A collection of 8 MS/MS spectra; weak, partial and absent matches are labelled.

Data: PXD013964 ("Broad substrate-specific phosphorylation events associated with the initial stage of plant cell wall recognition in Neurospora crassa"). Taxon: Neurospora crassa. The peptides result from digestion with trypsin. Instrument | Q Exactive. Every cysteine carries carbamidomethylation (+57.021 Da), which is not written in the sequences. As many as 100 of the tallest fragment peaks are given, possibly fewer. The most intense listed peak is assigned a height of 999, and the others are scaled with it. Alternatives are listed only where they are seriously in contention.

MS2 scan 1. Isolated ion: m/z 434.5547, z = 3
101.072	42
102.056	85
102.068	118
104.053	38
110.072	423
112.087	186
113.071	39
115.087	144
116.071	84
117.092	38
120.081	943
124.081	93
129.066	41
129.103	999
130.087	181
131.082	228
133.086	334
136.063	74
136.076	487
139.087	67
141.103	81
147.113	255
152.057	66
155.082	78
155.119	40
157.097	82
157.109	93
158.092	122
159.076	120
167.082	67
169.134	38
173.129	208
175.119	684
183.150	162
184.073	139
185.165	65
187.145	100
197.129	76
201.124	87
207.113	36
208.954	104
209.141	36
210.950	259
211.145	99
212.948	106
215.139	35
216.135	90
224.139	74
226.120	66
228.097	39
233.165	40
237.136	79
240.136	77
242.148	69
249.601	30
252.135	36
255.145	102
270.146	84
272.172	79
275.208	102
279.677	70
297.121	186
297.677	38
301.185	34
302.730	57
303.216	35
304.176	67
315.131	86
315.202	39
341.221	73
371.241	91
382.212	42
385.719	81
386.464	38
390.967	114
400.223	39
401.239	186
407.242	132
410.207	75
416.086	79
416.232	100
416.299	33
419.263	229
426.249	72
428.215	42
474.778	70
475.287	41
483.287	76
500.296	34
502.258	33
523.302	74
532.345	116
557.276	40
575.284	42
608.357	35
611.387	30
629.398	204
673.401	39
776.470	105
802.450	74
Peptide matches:
1. SAS[+79.9663]SIFPLGSKK, 60%
2. SASS[+79.9663]IFPLGSKK, 35%
These differ only in where the modification sits.
Assignments (first sequence): 129.10 (y1-H2O), 120.08 (imm(F)), 147.11 (y1), 419.26 (y4), 131.08 (a2), 629.40 (y6), 130.09 (y1-NH3), 159.08 (b2), 532.35 (y5), 776.47 (y7), 275.21 (y2), 315.13 (b4-H3PO4), 523.30 (y10-H3PO4++), 575.28 (b6-H3PO4), 428.22 (b5-H3PO4), 315.20 (y6++), 228.10 (b3-H3PO4), 611.39 (y6-H2O)

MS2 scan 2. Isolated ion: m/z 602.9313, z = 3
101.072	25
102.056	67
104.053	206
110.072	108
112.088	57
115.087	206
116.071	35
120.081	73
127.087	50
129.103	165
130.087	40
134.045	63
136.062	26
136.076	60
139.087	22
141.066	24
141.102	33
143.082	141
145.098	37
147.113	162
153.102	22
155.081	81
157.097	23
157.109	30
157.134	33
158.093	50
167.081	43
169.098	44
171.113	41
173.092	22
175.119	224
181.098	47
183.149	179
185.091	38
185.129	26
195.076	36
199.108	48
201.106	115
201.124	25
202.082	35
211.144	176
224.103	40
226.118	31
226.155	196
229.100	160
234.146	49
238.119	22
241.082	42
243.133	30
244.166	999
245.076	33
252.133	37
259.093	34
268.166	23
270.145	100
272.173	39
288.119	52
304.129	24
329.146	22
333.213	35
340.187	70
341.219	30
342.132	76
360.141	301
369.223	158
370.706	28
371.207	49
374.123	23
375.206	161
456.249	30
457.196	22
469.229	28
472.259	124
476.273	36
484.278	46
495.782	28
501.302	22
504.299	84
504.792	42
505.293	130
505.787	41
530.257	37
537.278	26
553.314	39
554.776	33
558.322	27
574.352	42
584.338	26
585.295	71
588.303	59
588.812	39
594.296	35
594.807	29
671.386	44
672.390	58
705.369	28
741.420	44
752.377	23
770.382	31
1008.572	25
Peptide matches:
1. AAADTMLHQAS[+79.9663]SSSPPR, 40%
2. AAADTMLHQASS[+79.9663]SSPPR, 25%
3. AAADTMLHQASSS[+79.9663]SPPR, 10%
4. AAADTMLHQASSSS[+79.9663]PPR, 10%
These differ only in where the modification sits.
Assignments (first sequence): 175.12 (y1), 115.09 (a2), 104.05 (imm(M)), 369.22 (y3), 143.08 (b2), 110.07 (imm(H)), 112.09 (imm(R-NH3)), 158.09 (y1-NH3), 272.17 (y2), 770.38 (y8-H3PO4), 157.11 (y1-H2O), 456.25 (y4), 101.07 (imm(Q)), 329.15 (b4)

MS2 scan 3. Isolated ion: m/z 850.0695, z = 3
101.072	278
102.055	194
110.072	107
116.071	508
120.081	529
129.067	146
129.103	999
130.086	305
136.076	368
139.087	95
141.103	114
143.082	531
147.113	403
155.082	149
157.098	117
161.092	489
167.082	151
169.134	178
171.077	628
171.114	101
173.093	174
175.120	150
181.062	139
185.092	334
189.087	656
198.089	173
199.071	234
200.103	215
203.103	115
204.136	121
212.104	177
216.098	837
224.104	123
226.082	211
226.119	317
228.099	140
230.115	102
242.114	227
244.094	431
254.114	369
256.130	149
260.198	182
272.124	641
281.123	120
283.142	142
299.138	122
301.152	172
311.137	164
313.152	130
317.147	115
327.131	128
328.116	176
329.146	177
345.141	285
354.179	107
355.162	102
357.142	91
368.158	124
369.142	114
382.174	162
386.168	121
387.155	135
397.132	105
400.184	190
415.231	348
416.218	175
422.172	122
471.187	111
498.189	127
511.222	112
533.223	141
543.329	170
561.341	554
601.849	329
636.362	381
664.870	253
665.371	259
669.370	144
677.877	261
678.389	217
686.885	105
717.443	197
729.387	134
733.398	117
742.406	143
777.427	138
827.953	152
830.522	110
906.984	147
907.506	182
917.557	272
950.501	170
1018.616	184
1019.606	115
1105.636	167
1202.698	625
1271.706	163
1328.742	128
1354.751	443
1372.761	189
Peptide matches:
1. STTNESGTTAQTS[+79.9663]PSTSLRPGFLK, 98%
Assignments: 129.10 (y1-H2O), 189.09 (b2), 272.12 (b3-H2O), 171.08 (b2-H2O), 1202.70 (y11), 561.34 (y5), 120.08 (imm(F)), 161.09 (a2), 147.11 (y1), 636.36 (y12-H3PO4++), 601.85 (y11++), 130.09 (y1-NH3), 345.14 (internal TNE), 101.07 (imm(Q)), 917.56 (y8), 717.44 (y6), 102.06 (imm(E)), 1372.76 (y13-H3PO4), 1018.62 (y9), 260.20 (y2), 301.15 (internal TAQ), 1105.64 (y10), 1271.71 (y12-H3PO4), 283.14 (internal TAQ-H2O), 533.22 (b5), 387.16 (b4-NH3), 327.13 (internal TNE-H2O), 299.14 (internal TTN-H2O), 386.17 (b4-H2O), 204.14 (y3++), 317.15 (internal TTN), 830.52 (y7), 686.89 (y13-H3PO4++)

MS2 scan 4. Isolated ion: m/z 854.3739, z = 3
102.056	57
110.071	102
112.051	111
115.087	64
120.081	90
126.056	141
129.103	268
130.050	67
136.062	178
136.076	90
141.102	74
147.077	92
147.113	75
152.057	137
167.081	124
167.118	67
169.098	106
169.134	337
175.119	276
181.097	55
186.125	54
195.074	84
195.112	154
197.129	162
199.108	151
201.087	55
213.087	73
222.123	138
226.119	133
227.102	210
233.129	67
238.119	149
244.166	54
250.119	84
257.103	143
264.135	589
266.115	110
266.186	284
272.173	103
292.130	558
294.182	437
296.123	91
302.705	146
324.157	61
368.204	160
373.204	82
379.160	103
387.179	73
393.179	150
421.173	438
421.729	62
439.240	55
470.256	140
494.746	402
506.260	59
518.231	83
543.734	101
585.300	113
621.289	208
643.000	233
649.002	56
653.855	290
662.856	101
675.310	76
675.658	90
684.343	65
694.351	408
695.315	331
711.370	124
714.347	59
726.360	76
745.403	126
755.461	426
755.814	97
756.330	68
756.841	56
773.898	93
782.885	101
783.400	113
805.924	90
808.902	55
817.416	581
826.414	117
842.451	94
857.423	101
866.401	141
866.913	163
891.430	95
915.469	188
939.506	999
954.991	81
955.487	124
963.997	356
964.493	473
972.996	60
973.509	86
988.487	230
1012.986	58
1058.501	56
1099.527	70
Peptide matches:
1. [+42.0106]-TS[+79.9663]PEPPVPDDQRT[+79.9663]PPPPTFAGR, 85%
2. [+42.0106]-T[+79.9663]SPEPPVPDDQRT[+79.9663]PPPPTFAGR, 5%
These differ only in where the modification sits.
Assignments (first sequence): 939.51 (y9), 817.42 (y15-H3PO4++), 964.49 (y18-H3PO4++ isotope), 294.18 (internal PPV), 964.00 (y18-H3PO4++), 653.86 (y12-H3PO4++), 175.12 (y1), 621.29 (internal PPVPDD), 915.47 (y17-H3PO4++), 866.40 (y15++), 470.26 (y9++), 745.40 (y7), 711.37 (y13-H3PO4++), 842.45 (y8), 120.08 (imm(F)), 373.20 (y7++), 213.09 (b2-H3PO4), 421.73 (y8++), 324.16 (internal PEP), 506.26 (internal PPVPD), 1012.99 (y18++), 102.06 (imm(E))

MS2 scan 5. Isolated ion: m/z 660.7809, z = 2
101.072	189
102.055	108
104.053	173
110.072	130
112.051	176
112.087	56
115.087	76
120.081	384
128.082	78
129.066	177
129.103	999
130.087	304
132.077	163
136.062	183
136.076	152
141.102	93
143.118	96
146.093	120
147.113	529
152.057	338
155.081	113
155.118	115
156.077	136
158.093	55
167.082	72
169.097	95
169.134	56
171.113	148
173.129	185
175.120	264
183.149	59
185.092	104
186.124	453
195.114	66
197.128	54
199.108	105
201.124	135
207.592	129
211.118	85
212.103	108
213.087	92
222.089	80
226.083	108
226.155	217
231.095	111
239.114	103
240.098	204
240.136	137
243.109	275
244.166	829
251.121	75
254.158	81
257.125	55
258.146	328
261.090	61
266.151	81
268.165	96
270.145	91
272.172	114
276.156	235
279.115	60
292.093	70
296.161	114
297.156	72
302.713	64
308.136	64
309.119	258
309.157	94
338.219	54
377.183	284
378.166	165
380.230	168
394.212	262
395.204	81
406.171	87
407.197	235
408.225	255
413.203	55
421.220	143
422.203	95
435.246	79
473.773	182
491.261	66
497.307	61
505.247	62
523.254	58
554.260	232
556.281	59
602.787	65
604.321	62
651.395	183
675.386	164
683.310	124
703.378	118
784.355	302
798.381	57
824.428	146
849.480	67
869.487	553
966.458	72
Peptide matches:
1. QQS[+79.9663]ITEFMEK, 99%
Assignments: 129.10 (y1-H2O), 147.11 (y1), 120.08 (imm(F)), 258.15 (y2-H2O), 130.09 (y1-NH3), 784.36 (y6), 276.16 (y2), 407.20 (y3), 554.26 (y4), 240.10 (b2-NH3), 101.07 (a1), 104.05 (imm(M)), 378.17 (internal TEF), 683.31 (y5), 102.06 (imm(E)), 239.11 (b2-H2O), 966.46 (y8-H3PO4), 257.13 (b2)

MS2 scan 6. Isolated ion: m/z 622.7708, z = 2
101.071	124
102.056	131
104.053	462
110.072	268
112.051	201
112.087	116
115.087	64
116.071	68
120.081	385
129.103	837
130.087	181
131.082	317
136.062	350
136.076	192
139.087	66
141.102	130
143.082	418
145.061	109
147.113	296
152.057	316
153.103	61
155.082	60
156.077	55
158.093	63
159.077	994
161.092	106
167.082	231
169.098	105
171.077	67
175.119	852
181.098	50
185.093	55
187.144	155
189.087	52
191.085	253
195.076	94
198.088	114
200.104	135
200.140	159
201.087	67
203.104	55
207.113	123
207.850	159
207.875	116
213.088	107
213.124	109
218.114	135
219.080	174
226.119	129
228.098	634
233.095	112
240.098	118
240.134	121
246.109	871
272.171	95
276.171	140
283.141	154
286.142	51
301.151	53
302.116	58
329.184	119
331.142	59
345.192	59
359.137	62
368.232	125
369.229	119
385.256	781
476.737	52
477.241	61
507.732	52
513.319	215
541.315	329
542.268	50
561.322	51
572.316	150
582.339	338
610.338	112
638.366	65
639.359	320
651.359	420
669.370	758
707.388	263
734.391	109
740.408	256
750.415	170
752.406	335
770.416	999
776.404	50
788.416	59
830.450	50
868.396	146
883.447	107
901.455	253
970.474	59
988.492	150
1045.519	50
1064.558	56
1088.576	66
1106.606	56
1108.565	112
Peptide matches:
1. TGSMTSS[+79.9663]QPLR, 90%
2. TGSMTS[+79.9663]SQPLR, 5%
These differ only in where the modification sits.
Assignments (first sequence): 770.42 (y7-H3PO4), 159.08 (b2), 246.11 (b3), 175.12 (y1), 385.26 (y3), 669.37 (y6-H3PO4), 228.10 (b3-H2O), 104.05 (imm(M)), 582.34 (y5-H3PO4), 131.08 (a2), 901.46 (y8-H3PO4), 191.09 (internal SM-CO), 513.32 (y4), 219.08 (internal SM), 988.49 (y9-H3PO4), 868.40 (y7), 218.11 (a3), 226.12 (internal QP), 368.23 (y3-NH3), 101.07 (imm(Q)), 112.09 (imm(R-NH3)), 233.10 (internal MT), 145.06 (internal GS), 161.09 (internal TS-CO), 171.08 (internal TS-H2O), 158.09 (y1-NH3), 359.14 (b4-H2O), 189.09 (internal TS), 1045.52 (y10-H3PO4)

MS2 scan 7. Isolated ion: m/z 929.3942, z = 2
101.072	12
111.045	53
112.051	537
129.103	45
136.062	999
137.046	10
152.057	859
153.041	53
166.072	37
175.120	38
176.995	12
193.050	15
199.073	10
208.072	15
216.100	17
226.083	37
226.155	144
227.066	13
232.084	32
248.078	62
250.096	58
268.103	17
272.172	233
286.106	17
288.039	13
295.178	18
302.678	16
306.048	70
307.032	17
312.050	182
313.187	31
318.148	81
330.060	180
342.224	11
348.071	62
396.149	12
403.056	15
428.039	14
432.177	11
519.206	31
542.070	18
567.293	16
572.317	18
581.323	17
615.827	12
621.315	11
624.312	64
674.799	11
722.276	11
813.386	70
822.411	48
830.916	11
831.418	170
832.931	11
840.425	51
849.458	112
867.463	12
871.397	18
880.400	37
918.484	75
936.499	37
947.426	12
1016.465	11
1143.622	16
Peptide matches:
1. [+42.0106]-SSSQSPKS[+79.9663]PKGPES[+79.9663]PR, 65%
2. [+42.0106]-SSSQS[+79.9663]PKSPKGPES[+79.9663]PR, 15%
These differ only in where the modification sits.
Assignments (first sequence): 272.17 (y2), 849.46 (y8-H3PO4), 813.39 (b8-H3PO4), 624.31 (y6-H3PO4), 175.12 (y1), 880.40 (parent-H3PO4++), 519.21 (b5), 286.11 (b3-H2O), 567.29 (y5-H3PO4), 947.43 (y8), 101.07 (imm(Q)), 722.28 (y6), 1016.47 (y9-H3PO4), 432.18 (b4), 621.32 (y11-H3PO4++), 199.07 (b2-H2O)

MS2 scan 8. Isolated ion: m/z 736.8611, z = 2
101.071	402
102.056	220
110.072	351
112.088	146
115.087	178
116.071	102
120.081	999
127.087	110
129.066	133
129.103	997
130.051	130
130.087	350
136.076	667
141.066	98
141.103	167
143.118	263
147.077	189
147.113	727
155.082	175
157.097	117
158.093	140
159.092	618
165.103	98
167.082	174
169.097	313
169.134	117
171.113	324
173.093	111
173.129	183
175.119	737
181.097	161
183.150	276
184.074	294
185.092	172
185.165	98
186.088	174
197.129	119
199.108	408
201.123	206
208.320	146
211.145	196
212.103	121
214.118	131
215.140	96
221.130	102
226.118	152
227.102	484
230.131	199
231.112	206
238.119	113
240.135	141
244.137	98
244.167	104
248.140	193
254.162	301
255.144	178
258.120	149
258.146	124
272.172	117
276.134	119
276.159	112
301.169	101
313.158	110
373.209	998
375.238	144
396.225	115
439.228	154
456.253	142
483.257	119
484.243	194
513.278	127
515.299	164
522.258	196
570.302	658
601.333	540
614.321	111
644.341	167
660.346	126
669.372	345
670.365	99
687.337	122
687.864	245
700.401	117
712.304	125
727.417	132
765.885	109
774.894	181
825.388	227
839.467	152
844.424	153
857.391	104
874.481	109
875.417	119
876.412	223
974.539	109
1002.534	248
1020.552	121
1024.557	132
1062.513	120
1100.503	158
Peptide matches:
1. SRS[+79.9663]STLIFQPEK, 45%
2. SRSS[+79.9663]TLIFQPEK, 25%
3. S[+79.9663]RSSTLIFQPEK, 15%
4. SRSST[+79.9663]LIFQPEK, 10%
These differ only in where the modification sits.
Assignments (first sequence): 120.08 (imm(F)), 373.21 (y3), 129.10 (y1-H2O), 147.11 (y1), 101.07 (imm(Q)), 130.09 (y1-NH3), 1002.53 (b9-H3PO4), 825.39 (b7), 102.06 (imm(E)), 484.24 (y4-NH3), 112.09 (imm(R-NH3)), 727.42 (b7-H3PO4), 712.30 (b6), 258.15 (y2-H2O), 483.26 (y4-H2O), 276.16 (y2), 614.32 (b6-H3PO4), 874.48 (b8-H3PO4)